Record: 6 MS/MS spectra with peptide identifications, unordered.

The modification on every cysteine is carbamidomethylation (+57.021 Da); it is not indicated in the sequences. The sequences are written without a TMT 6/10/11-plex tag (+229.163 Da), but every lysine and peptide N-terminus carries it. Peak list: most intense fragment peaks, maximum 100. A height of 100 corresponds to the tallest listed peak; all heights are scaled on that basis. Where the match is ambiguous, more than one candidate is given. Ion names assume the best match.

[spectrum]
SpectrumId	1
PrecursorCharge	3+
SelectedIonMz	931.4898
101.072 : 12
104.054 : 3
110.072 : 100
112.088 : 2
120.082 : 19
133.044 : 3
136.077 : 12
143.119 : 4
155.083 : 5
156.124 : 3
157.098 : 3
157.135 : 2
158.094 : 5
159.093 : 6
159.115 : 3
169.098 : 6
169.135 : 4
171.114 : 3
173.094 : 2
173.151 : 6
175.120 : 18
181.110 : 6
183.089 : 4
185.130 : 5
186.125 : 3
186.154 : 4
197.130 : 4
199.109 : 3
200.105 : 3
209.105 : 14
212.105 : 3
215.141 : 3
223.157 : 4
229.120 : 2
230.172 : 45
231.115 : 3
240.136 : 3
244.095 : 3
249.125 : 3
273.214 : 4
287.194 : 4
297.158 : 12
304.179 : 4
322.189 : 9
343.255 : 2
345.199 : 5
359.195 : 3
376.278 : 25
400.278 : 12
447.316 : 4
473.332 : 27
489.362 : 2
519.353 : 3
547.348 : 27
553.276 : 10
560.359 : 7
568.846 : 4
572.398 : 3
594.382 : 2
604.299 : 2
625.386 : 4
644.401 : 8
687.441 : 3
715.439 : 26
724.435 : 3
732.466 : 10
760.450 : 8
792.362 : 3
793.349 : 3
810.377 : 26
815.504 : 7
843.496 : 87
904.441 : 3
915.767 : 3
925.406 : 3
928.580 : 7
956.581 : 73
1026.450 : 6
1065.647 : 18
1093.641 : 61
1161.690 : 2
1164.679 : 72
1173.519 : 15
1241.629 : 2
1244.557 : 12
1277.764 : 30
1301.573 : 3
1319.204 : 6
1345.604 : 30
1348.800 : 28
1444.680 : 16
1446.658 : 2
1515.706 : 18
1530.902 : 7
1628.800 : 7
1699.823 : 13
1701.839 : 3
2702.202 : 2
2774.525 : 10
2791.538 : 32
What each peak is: y1 +R 175.120, y4 +YQS 553.276, y6 +QE 810.377, y7 +D 925.406, y8 +T 1026.450, y9 +F 1173.519, y10 +A 1244.557, y11 +T 1345.604, y12 +V 1444.680, y13 +A 1515.706, y14 +L 1628.800, y15 +A 1699.823, b1 +G 287.194, b2 +L 400.278, b3 +F 547.348, b4 +P 644.401, b5 +A 715.439, b6 +Q 843.496, b7 +I 956.581, b8 +H 1093.641, b9 +A 1164.679, b10 +L 1277.764, b11 +A 1348.800, b12++ +V 724.435, y1-NH3 158.094, y6-H2O 792.362, y6-NH3 793.349, b13-H2O 1530.902, a3 519.353, a5 687.441, a6 815.504, a7 928.580, a8 1065.647, int(AV-CO) 143.119, int(TA-H2O) 155.083, int(AL-CO) 157.135, int(PA) 169.098, int(AV) 171.114, int(TA) 173.094, int(HA-CO) 181.110, int(AL) 185.130, int(AQ) 200.105, int(HA) 209.105, int(FT-H2O) 231.115, int(DQ) 244.095, int(FT) 249.125, int(PAQ) 297.158, int(IHA) 322.189, Q immonium 101.072, H immonium 110.072, R-NH3 immonium 112.088, F immonium 120.082, Y immonium 136.077, tag ion 230.172
Putative peptide: GLFPAQIHALAVTAFTDQEYQSR
Match confidence: 0.99
Modifications: only the fixed ones
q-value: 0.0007

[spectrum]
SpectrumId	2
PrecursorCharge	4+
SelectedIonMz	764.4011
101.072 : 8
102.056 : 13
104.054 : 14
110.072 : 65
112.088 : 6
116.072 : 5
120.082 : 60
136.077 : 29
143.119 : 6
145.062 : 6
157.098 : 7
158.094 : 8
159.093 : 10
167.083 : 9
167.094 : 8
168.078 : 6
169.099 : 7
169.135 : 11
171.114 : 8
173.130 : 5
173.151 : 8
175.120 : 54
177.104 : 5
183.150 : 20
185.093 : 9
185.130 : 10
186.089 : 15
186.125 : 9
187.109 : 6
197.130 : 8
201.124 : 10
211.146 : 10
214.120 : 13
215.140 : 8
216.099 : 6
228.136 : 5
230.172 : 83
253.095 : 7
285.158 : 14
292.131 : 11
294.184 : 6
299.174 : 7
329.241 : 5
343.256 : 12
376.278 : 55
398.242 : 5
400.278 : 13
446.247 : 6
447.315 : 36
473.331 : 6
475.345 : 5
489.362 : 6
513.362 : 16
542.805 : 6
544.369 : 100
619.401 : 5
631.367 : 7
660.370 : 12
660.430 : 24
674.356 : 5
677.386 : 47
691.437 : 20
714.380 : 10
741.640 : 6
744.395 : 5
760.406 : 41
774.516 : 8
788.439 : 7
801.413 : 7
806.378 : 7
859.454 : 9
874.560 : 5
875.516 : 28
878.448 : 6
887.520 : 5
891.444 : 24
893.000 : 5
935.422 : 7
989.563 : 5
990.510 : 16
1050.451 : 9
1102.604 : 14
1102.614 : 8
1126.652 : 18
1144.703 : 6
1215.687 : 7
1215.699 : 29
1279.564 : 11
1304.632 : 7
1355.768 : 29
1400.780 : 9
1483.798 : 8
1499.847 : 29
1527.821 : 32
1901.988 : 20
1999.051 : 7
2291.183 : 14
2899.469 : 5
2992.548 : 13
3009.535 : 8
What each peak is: y1 +R 175.120, y6 660.370, y7 +Q 788.439, y8 +A 859.454, y13 1304.632, b1 +V 329.241, b5 631.367, b6 +E 760.406, b7 +M 891.444, b8 +V 990.510, y1-NH3 158.094, Q immonium 101.072, E immonium 102.056, M immonium 104.054, R-NH3 immonium 112.088, Y immonium 136.077, tag ion 230.172
Putative peptide: VSSGAEMVLYSVNAITGGTEAQGEVTVR
Match confidence: 0.90
Modifications: only the fixed ones
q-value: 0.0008

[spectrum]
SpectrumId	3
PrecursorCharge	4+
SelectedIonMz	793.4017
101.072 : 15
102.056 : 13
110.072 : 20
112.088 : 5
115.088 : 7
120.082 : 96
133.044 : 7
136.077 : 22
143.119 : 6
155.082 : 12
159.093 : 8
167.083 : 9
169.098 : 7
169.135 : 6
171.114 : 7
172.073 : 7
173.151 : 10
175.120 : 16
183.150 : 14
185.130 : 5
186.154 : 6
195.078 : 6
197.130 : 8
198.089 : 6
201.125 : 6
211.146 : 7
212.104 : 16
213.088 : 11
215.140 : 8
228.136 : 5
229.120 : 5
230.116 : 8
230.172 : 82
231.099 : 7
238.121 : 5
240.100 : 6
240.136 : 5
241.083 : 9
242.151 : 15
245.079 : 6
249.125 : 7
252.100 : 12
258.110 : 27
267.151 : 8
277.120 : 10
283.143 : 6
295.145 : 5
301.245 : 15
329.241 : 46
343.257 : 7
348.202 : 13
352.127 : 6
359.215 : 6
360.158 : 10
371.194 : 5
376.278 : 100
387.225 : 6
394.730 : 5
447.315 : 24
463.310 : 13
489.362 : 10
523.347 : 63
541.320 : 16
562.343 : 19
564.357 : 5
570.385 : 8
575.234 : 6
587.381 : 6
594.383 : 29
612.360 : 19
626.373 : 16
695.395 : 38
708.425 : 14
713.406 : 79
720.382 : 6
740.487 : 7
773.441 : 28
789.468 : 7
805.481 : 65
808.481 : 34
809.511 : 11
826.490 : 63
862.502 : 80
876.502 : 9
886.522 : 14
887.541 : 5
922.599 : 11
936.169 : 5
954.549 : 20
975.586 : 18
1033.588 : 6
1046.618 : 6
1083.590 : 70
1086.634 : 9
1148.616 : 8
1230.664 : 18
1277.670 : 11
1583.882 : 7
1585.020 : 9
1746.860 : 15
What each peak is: y1 +K 376.278, y2 +F 523.347, y3 +A 594.383, y4 +N 708.425, y5 +P 805.481, y6 +G 862.502, y7 +L 975.586, y8 +A 1046.618, b1 +V 329.241, b3 +PD 541.320, b4 +A 612.360, b5 +T 713.406, b6 +L 826.490, b7 +Q 954.549, b8 +E 1083.590, b9 +F 1230.664, y5-NH3++ 394.730, b5-H2O 695.395, b6-H2O 808.481, a1 301.245, int(LG-CO) 143.119, int(GP) 155.082, int(LG) 171.114, int(GN) 172.073, int(AL) 185.130, int(TL-H2O) 197.130, int(PN) 212.104, int(PD) 213.088, int(TL) 215.140, int(QE-CO) 230.116, int(ET) 231.099, int(QE-H2O) 240.100, int(LQ) 242.151, int(EF-CO) 249.125, int(QE) 258.110, int(FF-CO) 267.151, int(EF) 277.120, int(PNA) 283.143, int(FF) 295.145, int(LQE) 371.194, Q immonium 101.072, E immonium 102.056, F immonium 120.082, C(cam) immonium 133.044, tag ion 230.172
Putative peptide: VPDATLQEFFETEGNGCALGPNAFK
Match confidence: 0.99
Modifications: only the fixed ones
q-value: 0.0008

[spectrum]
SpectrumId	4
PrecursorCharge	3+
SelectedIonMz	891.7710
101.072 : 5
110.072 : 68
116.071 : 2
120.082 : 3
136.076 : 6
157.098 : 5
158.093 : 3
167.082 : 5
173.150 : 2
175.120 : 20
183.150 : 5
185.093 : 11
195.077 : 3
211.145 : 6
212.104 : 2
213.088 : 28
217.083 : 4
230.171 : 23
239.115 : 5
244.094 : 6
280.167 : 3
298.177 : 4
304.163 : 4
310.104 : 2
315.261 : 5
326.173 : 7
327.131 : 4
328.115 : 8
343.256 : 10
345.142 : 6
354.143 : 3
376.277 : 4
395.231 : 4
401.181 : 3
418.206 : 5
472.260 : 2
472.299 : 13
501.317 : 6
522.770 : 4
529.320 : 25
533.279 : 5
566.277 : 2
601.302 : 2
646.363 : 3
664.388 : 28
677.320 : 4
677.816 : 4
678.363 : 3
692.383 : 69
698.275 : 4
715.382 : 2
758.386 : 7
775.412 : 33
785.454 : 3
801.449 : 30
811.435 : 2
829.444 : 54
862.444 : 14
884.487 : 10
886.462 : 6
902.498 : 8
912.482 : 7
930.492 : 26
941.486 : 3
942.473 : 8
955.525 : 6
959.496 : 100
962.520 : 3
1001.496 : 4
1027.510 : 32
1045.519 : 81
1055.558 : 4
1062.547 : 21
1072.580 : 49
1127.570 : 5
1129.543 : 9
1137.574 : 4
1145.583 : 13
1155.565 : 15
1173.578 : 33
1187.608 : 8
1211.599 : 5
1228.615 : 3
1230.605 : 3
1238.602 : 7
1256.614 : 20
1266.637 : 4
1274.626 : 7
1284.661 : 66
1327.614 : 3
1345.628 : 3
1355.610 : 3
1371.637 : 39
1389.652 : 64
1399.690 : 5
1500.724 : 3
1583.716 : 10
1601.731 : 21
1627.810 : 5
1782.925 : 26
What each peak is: y1 +R 175.120, y2 +E 304.163, y3 +N 418.206, y5 +LF 678.363, y6 +P 775.412, y7 +S 862.444, y8 +P 959.496, y9 +L 1072.580, y10 +D 1187.608, y11 +P 1284.661, y12 +D 1399.690, b1 +I 343.256, b2 +E 472.299, b3 +G 529.320, b4 +Y 692.383, b5 +H 829.444, b6 +T 930.492, b7 +D 1045.519, b8 +Q 1173.578, b9 +T 1274.626, b10 +D 1389.652, b12 +PD 1601.731, y1-NH3 158.093, y3-NH3 401.181, y6-NH3 758.386, y8-H2O 941.486, y8-NH3 942.473, y9-NH3 1055.558, b5-H2O 811.435, b6-H2O 912.482, b7-H2O 1027.510, b8-H2O 1155.565, b9-H2O 1256.614, b10-H2O 1371.637, b12-H2O 1583.716, a1 315.261, a4 664.388, a5 801.449, a6 902.498, a8 1145.583, int(PS-CO) 157.098, int(PS-H2O) 167.082, int(LP-CO) 183.150, int(PS) 185.093, int(LP) 211.145, int(DP) 213.088, int(TD) 217.083, int(HT) 239.115, int(DQ) 244.094, int(LPS-H2O) 280.167, int(LPS) 298.177, int(PDL) 326.173, int(TDQ-H2O) 327.131, int(DPD) 328.115, int(TDQ) 345.142, int(HTD) 354.143, int(LPSP) 395.231, int(PLFN) 472.260, int(PLFNE) 601.302, Q immonium 101.072, H immonium 110.072, F immonium 120.082, Y immonium 136.076, tag ion 230.171
Putative peptide: IEGYHTDQTDPDLPSPLFNER
Match confidence: 0.99
Modifications: only the fixed ones
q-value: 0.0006

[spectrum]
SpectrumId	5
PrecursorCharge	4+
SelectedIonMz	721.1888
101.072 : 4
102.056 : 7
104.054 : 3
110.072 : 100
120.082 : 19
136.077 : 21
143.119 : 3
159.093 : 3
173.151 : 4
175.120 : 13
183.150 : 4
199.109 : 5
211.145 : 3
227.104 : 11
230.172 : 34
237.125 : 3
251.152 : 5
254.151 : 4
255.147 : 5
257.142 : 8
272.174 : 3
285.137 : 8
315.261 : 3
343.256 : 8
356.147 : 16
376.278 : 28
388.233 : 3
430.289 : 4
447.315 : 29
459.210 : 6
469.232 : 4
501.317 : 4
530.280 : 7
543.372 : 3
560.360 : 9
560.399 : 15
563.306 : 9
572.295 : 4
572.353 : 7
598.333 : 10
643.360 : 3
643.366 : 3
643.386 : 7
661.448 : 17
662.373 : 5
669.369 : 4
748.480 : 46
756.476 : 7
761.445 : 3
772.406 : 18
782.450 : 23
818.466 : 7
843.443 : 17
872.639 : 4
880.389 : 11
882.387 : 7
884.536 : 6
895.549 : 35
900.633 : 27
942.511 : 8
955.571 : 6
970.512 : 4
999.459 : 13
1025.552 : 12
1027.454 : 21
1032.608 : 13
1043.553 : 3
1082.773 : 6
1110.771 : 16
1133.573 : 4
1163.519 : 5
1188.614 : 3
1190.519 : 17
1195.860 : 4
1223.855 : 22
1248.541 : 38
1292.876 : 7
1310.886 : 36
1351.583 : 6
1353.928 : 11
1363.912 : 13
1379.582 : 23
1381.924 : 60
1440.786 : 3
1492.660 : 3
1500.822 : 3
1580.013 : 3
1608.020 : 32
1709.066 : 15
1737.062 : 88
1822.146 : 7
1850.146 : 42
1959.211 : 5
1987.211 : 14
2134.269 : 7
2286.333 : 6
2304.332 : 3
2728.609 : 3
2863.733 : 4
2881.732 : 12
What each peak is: y1 +K 376.278, y2 +A 447.315, y3 +L 560.399, y4 +T 661.448, y5 +S 748.480, y6 +F 895.549, y7 +H 1032.608, y11 1500.822, b1 +I 343.256, b2 +S 430.289, b3 +I 543.372, b4 +K 900.633, b6 +PL 1110.771, b7 +L 1223.855, b8 +S 1310.886, b9 +A 1381.924, b11 +PE 1608.020, b12 +E 1737.062, b13 +L 1850.146, b14 +H 1987.211, b15 +F 2134.269, b8-H2O 1292.876, b9-H2O 1363.912, b17-H2O 2304.332, a1 315.261, a4 872.639, a6 1082.773, a7 1195.860, a9 1353.928, a12 1709.066, a13 1822.146, a14 1959.211, prec 2881.732, int(PL-CO) 183.150, int(PE-CO) 199.109, int(PL) 211.145, int(PE) 227.104, int(LH) 251.152, int(HF-CO) 257.142, int(HF) 285.137, int(PEE) 356.147, int(PEEL) 469.232, E immonium 102.056, H immonium 110.072, F immonium 120.082, tag ion 230.172
Putative peptide: ISIKPLLSAPEELHFSTLAK
Match confidence: 0.99
Modifications: only the fixed ones
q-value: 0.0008

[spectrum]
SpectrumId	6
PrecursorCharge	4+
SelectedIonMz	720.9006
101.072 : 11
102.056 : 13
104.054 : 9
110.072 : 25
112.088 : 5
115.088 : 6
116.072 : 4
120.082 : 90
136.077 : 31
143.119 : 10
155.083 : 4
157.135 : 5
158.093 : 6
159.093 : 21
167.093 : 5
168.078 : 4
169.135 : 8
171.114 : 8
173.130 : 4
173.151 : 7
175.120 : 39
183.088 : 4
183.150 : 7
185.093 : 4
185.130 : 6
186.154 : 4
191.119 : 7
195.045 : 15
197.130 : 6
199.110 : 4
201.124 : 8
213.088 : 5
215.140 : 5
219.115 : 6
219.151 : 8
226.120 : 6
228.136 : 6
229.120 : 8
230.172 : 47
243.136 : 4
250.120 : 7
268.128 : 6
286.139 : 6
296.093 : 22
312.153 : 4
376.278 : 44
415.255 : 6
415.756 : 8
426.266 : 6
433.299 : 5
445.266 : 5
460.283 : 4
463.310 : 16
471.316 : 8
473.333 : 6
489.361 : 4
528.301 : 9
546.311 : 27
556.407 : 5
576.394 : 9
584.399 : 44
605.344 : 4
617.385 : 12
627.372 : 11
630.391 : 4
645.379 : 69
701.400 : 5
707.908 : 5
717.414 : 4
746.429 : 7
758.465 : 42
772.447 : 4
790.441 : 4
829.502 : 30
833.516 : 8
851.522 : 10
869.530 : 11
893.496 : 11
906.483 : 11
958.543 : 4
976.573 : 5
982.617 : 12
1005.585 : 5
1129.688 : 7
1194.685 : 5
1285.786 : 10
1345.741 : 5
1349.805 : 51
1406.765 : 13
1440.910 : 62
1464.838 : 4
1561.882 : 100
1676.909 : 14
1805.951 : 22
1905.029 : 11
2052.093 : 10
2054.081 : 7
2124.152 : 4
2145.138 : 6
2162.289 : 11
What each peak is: y1 +R 175.120, y9 1349.805, y10 +D 1464.838, y11 +P 1561.882, y12 +D 1676.909, y13 +E 1805.951, y14 +V 1905.029, y15 +F 2052.093, b3 +GGT 445.266, b4 +T 546.311, b5 +V 645.379, b6 +I 758.465, b7 +A 829.502, b8 +F 976.573, y1-NH3 158.093, b4-H2O 528.301, b5-H2O 627.372, a5 617.385, int(IA-CO) 157.135, int(TV-CO) 173.130, int(DP-CO) 185.093, int(IA) 185.130, int(AF-CO) 191.119, int(TV) 201.124, int(DP) 213.088, int(IE-CO) 215.140, int(AF) 219.115, int(VE) 229.120, int(IE) 243.136, int(TTVI) 415.255, E immonium 102.056, R-NH3 immonium 112.088, F immonium 120.082, Y immonium 136.077, tag ion 230.172
Putative peptide: GGTTVIAFVEDPDGYKIELIER
Match confidence: 0.99
Modifications: only the fixed ones
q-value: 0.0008

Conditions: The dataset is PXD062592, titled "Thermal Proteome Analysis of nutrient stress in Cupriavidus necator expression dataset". In terms of species, the sample is from Cupriavidus necator H16. Peptides were generated by digestion with trypsin. The instrument in this experiment was Q Exactive. These are deconvoluted peaks, so an ion of higher charge, the precursor included, can appear at its 1+ m/z.